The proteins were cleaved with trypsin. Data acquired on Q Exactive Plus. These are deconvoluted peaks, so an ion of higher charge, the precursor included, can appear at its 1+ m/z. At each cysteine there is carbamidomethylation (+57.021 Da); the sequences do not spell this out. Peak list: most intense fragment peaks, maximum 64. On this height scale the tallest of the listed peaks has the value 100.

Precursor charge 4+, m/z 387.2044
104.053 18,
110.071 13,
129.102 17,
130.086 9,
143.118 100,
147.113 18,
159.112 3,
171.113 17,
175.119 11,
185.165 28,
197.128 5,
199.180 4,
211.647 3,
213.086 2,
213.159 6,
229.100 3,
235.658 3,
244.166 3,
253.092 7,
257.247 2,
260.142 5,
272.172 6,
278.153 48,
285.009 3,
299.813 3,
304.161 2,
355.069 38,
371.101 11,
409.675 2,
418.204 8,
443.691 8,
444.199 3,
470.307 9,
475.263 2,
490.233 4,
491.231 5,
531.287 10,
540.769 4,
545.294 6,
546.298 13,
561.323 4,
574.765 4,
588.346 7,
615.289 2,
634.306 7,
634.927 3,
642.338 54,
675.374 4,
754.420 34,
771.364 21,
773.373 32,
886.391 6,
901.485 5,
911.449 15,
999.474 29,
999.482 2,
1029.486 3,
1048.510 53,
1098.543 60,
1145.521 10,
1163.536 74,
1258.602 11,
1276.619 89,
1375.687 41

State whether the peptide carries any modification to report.
No modifications to list.

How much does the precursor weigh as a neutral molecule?
The m/z less the proton mass (1.00728), all multiplied by 4, is 1544.788 Da.

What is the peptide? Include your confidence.
  GLVLDHGARHPDMK, 0.99

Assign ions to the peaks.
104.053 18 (immonium M),
110.071 13 (immonium H),
129.102 17 (y1-H2O+),
130.086 9 (y1-NH3+),
143.118 100 (a2+),
147.113 18 (y1+),
159.112 3 (?),
171.113 17 (b2+),
175.119 11 (?),
185.165 28 (LV-CO internal),
197.128 5 (?),
199.180 4 (?),
211.647 3 (?),
213.086 2 (PD internal),
213.159 6 (LV internal),
229.100 3 (?),
235.658 3 (?),
244.166 3 (?),
253.092 7 (DH internal),
257.247 2 (?),
260.142 5 (y2-H2O+),
272.172 6 (?),
278.153 48 (y2+),
285.009 3 (?),
299.813 3 (?),
304.161 2 (?),
355.069 38 (?),
371.101 11 (?),
409.675 2 (?),
418.204 8 (?),
443.691 8 (?),
444.199 3 (?),
470.307 9 (?),
475.263 2 (?),
490.233 4 (y4+),
491.231 5 (?),
531.287 10 (?),
540.769 4 (?),
545.294 6 (?),
546.298 13 (?),
561.323 4 (?),
574.765 4 (?),
588.346 7 (?),
615.289 2 (?),
634.306 7 (?),
634.927 3 (?),
642.338 54 (?),
675.374 4 (?),
754.420 34 (?),
771.364 21 (?),
773.373 32 (?),
886.391 6 (?),
901.485 5 (?),
911.449 15 (y8+),
999.474 29 (?),
999.482 2 (?),
1029.486 3 (?),
1048.510 53 (y9+),
1098.543 60 (?),
1145.521 10 (y10-H2O+),
1163.536 74 (y10+),
1258.602 11 (y11-H2O+),
1276.619 89 (y11+),
1375.687 41 (y12+)

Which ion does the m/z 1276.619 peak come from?
The peak at m/z 1276.619 belongs to y11+, i.e. the last 11 residues (LDHGARHPDMK), charge 1+.

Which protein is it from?
T-complex protein 1 subunit zeta (CCT6A, P40227), residues 209 to 222; the same sequence is also encoded elsewhere (other genes: 1).